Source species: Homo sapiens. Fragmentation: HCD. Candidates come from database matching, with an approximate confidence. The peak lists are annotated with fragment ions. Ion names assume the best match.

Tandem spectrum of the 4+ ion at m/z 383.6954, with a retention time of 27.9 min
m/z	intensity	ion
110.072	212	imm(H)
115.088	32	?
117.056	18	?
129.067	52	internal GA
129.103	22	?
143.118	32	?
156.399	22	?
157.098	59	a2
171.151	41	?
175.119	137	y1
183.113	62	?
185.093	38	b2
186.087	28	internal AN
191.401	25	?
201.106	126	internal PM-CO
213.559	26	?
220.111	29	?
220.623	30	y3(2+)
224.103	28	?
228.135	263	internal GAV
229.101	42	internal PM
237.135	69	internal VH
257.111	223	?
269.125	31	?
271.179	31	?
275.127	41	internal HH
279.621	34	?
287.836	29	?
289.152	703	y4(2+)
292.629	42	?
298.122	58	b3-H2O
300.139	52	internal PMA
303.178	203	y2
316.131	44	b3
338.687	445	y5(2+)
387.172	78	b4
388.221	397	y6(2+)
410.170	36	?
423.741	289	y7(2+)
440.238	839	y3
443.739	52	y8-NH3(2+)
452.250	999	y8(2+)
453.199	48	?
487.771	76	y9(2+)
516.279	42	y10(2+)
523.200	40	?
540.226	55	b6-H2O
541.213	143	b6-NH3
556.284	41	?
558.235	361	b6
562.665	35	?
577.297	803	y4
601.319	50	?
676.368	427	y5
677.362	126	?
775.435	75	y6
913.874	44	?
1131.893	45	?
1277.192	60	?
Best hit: SPMANGAGAVVHHQR
Estimated confidence: 0.98
Theoretical neutral mass: 1530.7474 Da; Error: +3.3 ppm; Protein match: Epsin-3 (EPN3, Q9H201); Organism: Homo sapiens; Neutral mass: 1530.752 Da; Order not fixed by the main ion series: S1-P2